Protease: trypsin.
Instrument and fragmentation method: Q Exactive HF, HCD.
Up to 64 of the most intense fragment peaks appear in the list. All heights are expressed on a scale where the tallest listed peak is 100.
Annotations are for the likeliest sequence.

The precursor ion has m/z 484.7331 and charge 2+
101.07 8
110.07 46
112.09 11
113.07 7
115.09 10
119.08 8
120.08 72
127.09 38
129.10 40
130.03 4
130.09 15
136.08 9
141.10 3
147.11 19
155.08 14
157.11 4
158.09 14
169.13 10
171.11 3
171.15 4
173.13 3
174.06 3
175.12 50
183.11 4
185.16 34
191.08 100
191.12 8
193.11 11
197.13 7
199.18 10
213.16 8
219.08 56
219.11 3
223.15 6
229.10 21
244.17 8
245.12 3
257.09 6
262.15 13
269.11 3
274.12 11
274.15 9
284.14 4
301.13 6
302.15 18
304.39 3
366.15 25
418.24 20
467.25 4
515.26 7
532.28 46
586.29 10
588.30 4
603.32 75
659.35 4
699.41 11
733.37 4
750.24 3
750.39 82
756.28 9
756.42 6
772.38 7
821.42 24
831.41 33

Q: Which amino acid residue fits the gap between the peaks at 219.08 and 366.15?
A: A gap of 147.07 fits phenylalanine (F), residue mass 147.07.

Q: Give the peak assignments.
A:
112.09,Imm-R-NH3
120.08,Imm-F
155.08,b2-CH4SO
157.11,y1-H2O
158.09,y1-NH3
175.12,y1
191.08,a2
191.12,internal-AF-CO
219.08,b2
219.11,internal-AF
245.12,y2-NH3
262.15,y2
302.15,b3-CH4SO
366.15,b3
418.24,y4
515.26,y5-NH3
532.28,y5
586.29,y6-NH3
603.32,y6
750.39,y7
821.42,y8

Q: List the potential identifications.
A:
* M(+15.99)AFANGVSR, very high

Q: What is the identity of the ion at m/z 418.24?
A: The ion at m/z 418.24 is y4, corresponding to the last 4 residues (GVSR), charge 1+.

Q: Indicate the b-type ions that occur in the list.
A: b2 and b3.

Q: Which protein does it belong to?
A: Alpha-D-phosphohexomutase alpha/beta/alpha domain-containing protein (PCOR1329_LOCUS23928, A0ABN9RYP5, Prorocentrum cordatum), residues 101 to 109.